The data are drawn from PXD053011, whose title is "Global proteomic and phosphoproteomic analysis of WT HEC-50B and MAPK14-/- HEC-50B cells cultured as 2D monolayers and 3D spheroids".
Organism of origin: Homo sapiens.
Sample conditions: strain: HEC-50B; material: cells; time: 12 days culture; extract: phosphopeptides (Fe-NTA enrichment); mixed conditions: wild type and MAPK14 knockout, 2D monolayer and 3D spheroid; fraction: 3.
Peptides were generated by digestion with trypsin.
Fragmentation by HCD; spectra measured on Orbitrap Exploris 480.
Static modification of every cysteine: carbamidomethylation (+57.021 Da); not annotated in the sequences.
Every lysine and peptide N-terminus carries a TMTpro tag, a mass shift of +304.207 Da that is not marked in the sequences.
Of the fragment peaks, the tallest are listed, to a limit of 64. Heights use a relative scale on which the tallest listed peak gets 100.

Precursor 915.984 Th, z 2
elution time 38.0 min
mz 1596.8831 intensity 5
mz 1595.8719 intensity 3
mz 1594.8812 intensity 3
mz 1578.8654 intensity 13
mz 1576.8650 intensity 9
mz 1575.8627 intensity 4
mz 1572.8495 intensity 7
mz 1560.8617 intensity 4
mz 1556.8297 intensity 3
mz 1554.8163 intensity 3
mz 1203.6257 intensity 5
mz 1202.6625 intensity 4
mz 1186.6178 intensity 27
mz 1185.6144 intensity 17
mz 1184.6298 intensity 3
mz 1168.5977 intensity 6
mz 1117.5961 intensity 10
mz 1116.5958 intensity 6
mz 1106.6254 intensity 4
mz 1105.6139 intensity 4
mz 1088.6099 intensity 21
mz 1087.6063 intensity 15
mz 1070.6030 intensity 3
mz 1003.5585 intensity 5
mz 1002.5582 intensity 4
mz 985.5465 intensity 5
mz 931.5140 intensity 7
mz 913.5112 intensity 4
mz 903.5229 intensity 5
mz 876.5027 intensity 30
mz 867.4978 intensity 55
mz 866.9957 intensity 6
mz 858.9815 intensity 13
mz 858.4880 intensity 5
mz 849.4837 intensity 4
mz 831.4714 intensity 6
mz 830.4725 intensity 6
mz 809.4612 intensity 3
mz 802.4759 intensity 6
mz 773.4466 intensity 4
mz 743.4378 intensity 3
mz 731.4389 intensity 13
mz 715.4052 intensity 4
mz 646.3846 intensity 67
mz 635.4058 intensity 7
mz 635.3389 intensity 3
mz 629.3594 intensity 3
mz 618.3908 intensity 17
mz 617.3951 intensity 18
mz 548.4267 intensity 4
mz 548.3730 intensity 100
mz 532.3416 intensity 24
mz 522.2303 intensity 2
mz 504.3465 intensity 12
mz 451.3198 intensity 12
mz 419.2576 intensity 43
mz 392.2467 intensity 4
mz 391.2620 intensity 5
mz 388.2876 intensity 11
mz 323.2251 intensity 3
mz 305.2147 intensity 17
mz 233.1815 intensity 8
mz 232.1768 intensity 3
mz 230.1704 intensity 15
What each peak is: {"whole tag": 305.2147, "a1": 391.2620, "b1": 419.2576, "y1": 451.3198, "a2": 504.3465, "b2": 532.3416, "y2": 548.3730, "y3-H3PO4": 617.3951, "a3": 618.3908, "b3-NH3": 629.3594, "b3": 646.3846, "y4-H3PO4": 731.4389, "b4": 743.4378, "y5-H3PO4": 802.4759, "b5": 830.4725, "b5 isotope": 831.4714, "p-H3PO4++": 866.9957, "y6-H3PO4": 903.5229, "b6-H2O": 913.5112, "b6": 931.5140, "b7": 1002.5582, "b7 isotope": 1003.5585, "y8-H3PO4": 1087.6063, "a8": 1088.6099, "b8": 1116.5958, "b9-H3PO4": 1185.6144}
Leading candidate: NINPSTANS(+79.97)PK
Conf.: confident, 99%
Other possibilities: none in contention
Explained intensity: 60%
Bonds covered: 10 of 10
Protein: Transcriptional coactivator YAP1 (YAP1, P46937)
Residues: 332-342
Order taken from the database: none